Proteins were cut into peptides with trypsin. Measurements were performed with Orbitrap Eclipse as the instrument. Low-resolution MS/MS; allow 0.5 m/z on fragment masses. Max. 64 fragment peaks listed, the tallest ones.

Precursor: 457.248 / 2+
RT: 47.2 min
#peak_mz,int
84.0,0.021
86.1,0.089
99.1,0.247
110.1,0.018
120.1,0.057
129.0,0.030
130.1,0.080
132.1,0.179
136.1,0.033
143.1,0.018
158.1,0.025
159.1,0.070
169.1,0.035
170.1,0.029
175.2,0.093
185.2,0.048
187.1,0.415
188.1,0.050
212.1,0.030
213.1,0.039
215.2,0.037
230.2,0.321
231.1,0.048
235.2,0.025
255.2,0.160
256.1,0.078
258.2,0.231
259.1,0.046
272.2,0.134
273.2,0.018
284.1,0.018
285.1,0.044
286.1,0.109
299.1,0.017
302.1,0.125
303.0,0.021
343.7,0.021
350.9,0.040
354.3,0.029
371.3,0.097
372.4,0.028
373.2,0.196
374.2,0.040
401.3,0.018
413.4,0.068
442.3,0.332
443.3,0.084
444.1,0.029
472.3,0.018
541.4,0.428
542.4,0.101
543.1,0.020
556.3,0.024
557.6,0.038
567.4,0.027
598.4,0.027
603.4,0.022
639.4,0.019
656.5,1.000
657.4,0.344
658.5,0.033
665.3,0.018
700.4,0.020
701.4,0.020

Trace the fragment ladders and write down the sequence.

The precursor at m/z 457.248 with charge 2+ has a neutral mass of 912.481 Da.

The y series goes from the C-terminus, and its starting value is water plus a proton (19.018):
y1 175.2: +156.2 = R
y2 272.2: +97.0 = P
y3 371.3: +99.1 = V
y4 442.3: +71.0 = A
y5 541.4: +99.1 = V
y6 656.5: +115.1 = D
Beyond the last y ion, up to the whole peptide (MH+): 257.0 = a gap, perhaps A + W, or C(+57.02) + P, or E + K/Q, or R + T

The b ions, taken from the N-terminus, build up from a proton (1.007):
b2 258.2: +257.2 = a gap, perhaps A + W, or C(+57.02) + P, or E + K/Q, or R + T
b3 373.2: +115.0 = D
b4 472.3: +99.1 = V

So far the sequence reads {257.2}DVAVPR, with masses in place of the unread parts.

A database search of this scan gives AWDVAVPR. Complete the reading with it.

AW accounts for the 257.2 gap (calc. 257.116).
The whole peptide comes to 912.482 Da, against 912.481 measured.

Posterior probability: 0.99
Interpreted peaks: 175.2 [y1] | 272.2 [y2] | 371.3 [y3] | 442.3 [y4] | 541.4 [y5] | 656.5 [y6] | 258.2 [b2] | 373.2 [b3] | 472.3 [b4] | 255.2 [y2-NH3] | 354.3 [y3-NH3] | 230.2 [a2] | 159.1 [imm(W)] | 372.4 [y3 iso1] | 374.2 [b3 iso1] | 443.3 [y4 iso1] | 542.4 [y5 iso1] | 657.4 [y6 iso1]